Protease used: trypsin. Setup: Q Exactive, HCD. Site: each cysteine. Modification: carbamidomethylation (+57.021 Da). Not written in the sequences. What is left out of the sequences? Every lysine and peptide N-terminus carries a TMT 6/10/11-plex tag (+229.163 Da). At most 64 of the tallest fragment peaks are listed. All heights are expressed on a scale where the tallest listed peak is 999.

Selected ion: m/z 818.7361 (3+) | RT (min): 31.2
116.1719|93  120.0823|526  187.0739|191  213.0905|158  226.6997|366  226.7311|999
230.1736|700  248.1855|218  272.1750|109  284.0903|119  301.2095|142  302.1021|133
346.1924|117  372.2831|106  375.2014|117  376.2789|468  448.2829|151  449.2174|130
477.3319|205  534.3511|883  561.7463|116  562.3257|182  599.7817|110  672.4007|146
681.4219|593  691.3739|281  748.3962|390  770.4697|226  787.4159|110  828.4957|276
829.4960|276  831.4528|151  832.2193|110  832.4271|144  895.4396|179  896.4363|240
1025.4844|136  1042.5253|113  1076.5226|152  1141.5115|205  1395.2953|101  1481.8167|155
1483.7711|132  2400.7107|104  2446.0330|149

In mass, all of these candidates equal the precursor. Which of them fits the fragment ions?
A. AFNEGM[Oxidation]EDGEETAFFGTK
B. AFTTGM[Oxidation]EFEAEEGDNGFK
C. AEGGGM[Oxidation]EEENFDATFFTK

Pick A, AFNEGM[Oxidation]EDGEETAFFGTK.

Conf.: near certain, 99%
Marked peaks: 120.0823 immonium F, 230.1736 whole tag, 284.0903 internal-EDG-H2O, 301.2095 b1, 302.1021 internal-EDG, 376.2789 y1, 448.2829 b2, 449.2174 internal-ETAF, 477.3319 y2, 534.3511 y3, 562.3257 b3, 681.4219 y4, 691.3739 b4, 748.3962 b5, 828.4957 y5, 829.4960 y5 iso1, 895.4396 b6